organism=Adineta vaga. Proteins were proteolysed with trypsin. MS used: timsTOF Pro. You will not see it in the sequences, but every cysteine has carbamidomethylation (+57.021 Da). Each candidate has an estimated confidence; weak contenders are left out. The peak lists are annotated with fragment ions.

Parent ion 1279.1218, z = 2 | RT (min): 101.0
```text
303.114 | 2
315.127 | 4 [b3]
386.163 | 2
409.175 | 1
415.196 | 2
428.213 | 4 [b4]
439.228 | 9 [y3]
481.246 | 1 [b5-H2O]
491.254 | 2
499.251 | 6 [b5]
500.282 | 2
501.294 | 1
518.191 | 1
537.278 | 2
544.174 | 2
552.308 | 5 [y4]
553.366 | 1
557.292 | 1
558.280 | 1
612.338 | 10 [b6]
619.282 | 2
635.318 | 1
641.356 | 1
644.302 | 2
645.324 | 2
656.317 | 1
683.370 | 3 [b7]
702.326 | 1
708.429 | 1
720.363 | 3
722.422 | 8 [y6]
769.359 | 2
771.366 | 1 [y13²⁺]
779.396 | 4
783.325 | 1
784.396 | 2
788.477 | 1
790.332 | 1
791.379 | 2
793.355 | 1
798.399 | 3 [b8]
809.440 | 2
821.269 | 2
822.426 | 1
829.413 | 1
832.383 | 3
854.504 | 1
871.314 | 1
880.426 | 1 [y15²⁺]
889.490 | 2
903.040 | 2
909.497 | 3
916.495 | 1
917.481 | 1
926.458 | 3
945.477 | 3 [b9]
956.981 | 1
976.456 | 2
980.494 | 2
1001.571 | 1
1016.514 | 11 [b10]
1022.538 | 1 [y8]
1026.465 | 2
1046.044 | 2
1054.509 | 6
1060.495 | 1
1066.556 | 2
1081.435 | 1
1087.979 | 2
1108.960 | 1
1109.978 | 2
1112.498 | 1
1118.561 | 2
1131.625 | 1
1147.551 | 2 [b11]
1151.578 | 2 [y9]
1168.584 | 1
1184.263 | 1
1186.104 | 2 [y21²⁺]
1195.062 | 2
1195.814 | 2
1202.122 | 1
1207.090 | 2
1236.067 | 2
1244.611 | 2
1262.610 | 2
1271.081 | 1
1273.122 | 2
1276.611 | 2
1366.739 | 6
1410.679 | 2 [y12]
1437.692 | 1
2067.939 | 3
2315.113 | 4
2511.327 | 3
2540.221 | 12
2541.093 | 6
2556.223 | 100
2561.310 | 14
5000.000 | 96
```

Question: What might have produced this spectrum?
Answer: {"ADQIAIADFAMGAMENWGLITYR": "high, 98%"}